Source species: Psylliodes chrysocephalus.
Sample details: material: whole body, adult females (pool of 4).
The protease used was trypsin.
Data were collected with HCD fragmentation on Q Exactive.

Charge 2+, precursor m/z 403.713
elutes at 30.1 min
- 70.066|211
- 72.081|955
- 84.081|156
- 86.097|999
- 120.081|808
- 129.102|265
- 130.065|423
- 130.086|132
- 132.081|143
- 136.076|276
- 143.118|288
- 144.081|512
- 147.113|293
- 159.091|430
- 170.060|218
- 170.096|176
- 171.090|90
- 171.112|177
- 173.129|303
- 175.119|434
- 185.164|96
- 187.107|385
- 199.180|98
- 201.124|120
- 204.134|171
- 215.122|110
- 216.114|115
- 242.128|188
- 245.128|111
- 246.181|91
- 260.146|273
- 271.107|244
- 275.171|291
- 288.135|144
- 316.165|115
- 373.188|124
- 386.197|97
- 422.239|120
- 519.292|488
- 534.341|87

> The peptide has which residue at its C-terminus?
Lysine [K].

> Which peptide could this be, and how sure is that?
WTPFAGK
Est. probability: 0.99
Alternatives: nothing close

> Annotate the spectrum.
70.07 immonium P, 84.08 immonium K-17, 120.08 immonium F, 129.10 y1-18, 130.09 y1-17, 147.11 y1, 159.09 immonium W, 187.11 y2-17, 204.13 y2, 275.17 y3, 288.14 b2, 316.17 internal-PFA, 373.19 internal-PFAG, 422.24 y4, 519.29 y5

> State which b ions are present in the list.
b2.